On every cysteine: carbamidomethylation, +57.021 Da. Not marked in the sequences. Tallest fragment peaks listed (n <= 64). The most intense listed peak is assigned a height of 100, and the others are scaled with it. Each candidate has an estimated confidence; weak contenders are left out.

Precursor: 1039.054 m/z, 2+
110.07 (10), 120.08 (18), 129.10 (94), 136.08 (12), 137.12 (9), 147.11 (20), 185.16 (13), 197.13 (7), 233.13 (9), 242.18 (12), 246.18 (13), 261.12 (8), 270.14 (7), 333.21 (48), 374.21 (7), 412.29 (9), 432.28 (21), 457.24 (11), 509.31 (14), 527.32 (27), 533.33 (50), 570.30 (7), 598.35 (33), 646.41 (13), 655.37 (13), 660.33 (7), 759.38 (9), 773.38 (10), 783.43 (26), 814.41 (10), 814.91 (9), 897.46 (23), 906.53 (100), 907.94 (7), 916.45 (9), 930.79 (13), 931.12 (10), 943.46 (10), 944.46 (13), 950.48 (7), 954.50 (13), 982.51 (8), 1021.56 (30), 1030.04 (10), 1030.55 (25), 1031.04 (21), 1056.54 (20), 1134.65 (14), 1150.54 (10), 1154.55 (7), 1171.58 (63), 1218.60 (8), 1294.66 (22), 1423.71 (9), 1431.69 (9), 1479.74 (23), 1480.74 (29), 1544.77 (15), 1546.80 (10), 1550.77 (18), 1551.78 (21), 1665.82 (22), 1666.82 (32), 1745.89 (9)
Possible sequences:
* IGLKDAGQCIDPYITVSVK	99%
Calculated mass: 2076.0925 Da
Matched intensity: 81%
Cleavages seen: 16 of 18
From protein: Axin interactor, dorsalization-associated protein (AIDA, Q96BJ3)
Residues: 176-194
Assigned peaks: 906.53 = y8, 129.10 = y1-H2O, 1171.58 = b11, 533.33 = y5, 333.21 = y3, 598.35 = b6, 1666.82 = y15 13C, 1021.56 = y9, 1480.74 = y13 13C, 527.32 = b5, 783.43 = b8, 1030.55 = parent-NH3²⁺, 897.46 = y16²⁺, 1479.74 = y13, 1294.66 = y11, 1665.82 = y15, 432.28 = y4, 1551.78 = y14 13C, 1056.54 = b10, 147.11 = y1, 1550.77 = y14, 1544.77 = b14, 509.31 = b5-H2O, 1134.65 = y10, 655.37 = b7, 246.18 = y2, 646.41 = y6, 242.18 = int(LK), 136.08 = immonium Y, 1030.04 = parent-H2O²⁺, 943.46 = b9, 814.41 = b15-H2O²⁺, 412.29 = b4, 814.91 = b15-NH3²⁺, 1431.69 = b13, 916.45 = b17²⁺, 233.13 = int(PY-CO), 261.12 = int(PY), 982.51 = y18²⁺, 1154.55 = b11-NH3, 907.94 = b17-NH3²⁺, 374.21 = int(PYI)

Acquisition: The sample comes from Homo sapiens. Experimental condition: extract: whole proteome; method: triplex SILAC (light/medium/heavy), basic reversed-phase fractionation, Q Exactive; silac mix: light lenalidomide 1 uM, medium lenalidomide 10 uM, heavy DMSO; fraction: 12. Protein digestion was performed with trypsin. Peptide fragmentation: HCD.